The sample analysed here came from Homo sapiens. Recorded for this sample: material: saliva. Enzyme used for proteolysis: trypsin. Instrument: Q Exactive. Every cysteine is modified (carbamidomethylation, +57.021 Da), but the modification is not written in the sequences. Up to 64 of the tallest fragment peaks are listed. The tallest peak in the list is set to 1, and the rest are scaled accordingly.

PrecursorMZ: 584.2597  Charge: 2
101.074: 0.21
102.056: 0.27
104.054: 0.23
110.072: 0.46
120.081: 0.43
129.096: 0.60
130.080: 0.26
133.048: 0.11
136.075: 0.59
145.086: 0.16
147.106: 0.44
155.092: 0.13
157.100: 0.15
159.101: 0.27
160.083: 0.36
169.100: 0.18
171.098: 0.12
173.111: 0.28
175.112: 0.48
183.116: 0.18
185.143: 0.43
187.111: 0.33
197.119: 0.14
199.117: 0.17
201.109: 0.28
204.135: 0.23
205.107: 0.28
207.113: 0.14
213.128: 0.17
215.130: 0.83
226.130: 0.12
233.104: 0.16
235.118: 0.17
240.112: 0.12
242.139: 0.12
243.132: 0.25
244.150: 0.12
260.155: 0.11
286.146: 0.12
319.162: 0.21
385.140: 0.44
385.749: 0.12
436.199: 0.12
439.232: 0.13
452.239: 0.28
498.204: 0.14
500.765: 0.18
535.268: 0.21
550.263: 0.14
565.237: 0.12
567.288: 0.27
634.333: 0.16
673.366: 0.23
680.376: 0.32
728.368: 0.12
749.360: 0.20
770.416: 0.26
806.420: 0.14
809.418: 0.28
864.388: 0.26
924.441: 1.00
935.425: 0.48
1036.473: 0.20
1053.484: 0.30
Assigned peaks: 436.199 (y3+ +CTR), 535.268 (y4+ +V), 634.333 (y5+ +V), 749.360 (y6+ +D), 864.388 (y7+ +D), 935.425 (y8+ +A), 1036.473 (y9+ +T), 104.054 (imm M)
Best candidate: MTADDVVCTR
Certainty: 0.90
Alternative assignments: none close
Modifications: only the fixed ones | Precursor mass error: -1.0 ppm | Share of listed intensity explained: 11% | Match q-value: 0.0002 | Observed mass: 1166.505 Da | Peptide ends: one end was not made by the enzyme